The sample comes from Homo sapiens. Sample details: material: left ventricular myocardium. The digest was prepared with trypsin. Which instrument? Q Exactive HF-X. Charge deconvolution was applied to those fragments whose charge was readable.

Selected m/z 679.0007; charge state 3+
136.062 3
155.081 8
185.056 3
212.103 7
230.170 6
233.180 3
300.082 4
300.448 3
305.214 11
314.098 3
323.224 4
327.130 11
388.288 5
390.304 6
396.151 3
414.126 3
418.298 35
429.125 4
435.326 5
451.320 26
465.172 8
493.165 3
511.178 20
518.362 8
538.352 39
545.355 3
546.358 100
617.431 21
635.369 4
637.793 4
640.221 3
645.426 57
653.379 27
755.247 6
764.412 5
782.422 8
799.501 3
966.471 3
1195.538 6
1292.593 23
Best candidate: (+304.21)-LQVPGGDS(+79.97)DEDSK(+304.21)
Conf.: high
Molecular formula: C70[13C]14H138N17[15N]4O34P
Monoisotopic mass: 2033.9804 Da
Bond coverage: 8 of 12
Organism: Homo sapiens
Precursor neutral mass: 2033.980 Da
Stretches of unproven order: P4-G5, G6-D9
Identified fragments:
136.062 3 (none)
155.081 8 (int PG)
185.056 3 (none)
212.103 7 (int PGG)
230.170 6 (none)
233.180 3 (none)
300.082 4 (none)
300.448 3 (none)
305.214 11 (tag ion)
314.098 3 (none)
323.224 4 (none)
327.130 11 (int PGGD)
388.288 5 (none)
390.304 6 (a1+)
396.151 3 (none)
414.126 3 (none)
418.298 35 (b1+)
429.125 4 (none)
435.326 5 (none)
451.320 26 (y1+)
465.172 8 (none)
493.165 3 (none)
511.178 20 (none)
518.362 8 (a2+)
538.352 39 (y2+)
545.355 3 (none)
546.358 100 (b2+)
617.431 21 (a3+)
635.369 4 (y3-H2O+)
637.793 4 (none)
640.221 3 (none)
645.426 57 (b3+)
653.379 27 (y3+)
755.247 6 (none)
764.412 5 (y4-H2O+)
782.422 8 (y4+)
799.501 3 (b5+)
966.471 3 (y6-H3PO4+)
1195.538 6 (y9-H3PO4+)
1292.593 23 (y10-H3PO4+)